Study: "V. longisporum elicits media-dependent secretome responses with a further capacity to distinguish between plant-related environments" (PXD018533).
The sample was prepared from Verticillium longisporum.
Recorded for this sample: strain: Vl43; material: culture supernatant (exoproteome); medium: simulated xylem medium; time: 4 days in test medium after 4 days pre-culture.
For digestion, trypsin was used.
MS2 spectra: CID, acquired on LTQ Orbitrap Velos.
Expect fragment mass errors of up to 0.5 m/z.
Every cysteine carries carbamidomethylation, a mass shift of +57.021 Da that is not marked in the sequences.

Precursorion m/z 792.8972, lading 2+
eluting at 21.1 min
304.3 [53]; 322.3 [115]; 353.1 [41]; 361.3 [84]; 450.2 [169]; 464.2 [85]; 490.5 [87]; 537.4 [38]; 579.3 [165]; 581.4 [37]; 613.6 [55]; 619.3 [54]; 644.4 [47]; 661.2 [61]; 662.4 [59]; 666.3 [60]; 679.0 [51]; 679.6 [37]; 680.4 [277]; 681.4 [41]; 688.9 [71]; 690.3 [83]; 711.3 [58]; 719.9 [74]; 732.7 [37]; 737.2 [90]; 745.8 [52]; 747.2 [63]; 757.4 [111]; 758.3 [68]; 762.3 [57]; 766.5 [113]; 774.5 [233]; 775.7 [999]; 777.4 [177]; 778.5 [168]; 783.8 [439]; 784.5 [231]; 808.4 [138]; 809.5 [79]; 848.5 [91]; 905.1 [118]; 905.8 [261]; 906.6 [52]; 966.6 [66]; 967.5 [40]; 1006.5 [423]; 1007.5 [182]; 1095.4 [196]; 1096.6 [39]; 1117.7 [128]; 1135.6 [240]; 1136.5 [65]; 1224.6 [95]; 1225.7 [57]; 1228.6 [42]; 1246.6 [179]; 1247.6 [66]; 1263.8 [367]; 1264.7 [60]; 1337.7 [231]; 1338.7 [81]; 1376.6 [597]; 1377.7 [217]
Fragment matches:
  361.3 y3 +ITK
  490.5 y4 +E
  619.3 y5 +E
  690.3 y6 +A
  777.4 y7 +S
  848.5 y8 +A
  1006.5 y10 +TG
  1135.6 y11 +E
  1263.8 y12 +Q
  1376.6 y13 +L
  688.9 y13^2
  757.4 y14^2 +H
  322.3 b3 +AHL
  450.2 b4 +Q
  579.3 b5 +E
  680.4 b6 +T
  737.2 b7 +G
  808.4 b8 +A
  966.6 b10 +SA
  1095.4 b11 +E
  1224.6 b12 +E
  1337.7 b13 +I
  1246.6 y12-17
  304.3 b3-18
  783.8 precursor-18^2
  681.4 b6 iso1
  809.5 b8 iso1
  967.5 b10 iso1
  1007.5 y10 iso1
  1096.6 b11 iso1
  1136.5 y11 iso1
  1225.7 b12 iso1
  1247.6 y12-17 iso1
  1264.7 y12 iso1
  1338.7 b13 iso1
  1377.7 y13 iso1
Potential peptides:
  AHLQETGASAEEITK (confident)
Mods: none | Elemental formula: C66H109N19O26 | Theoretical neutral mass: 1583.7791 Da | Mass error: +0.5 ppm | Share of listed intensity explained: 62% | Observed mass: 1583.780 Da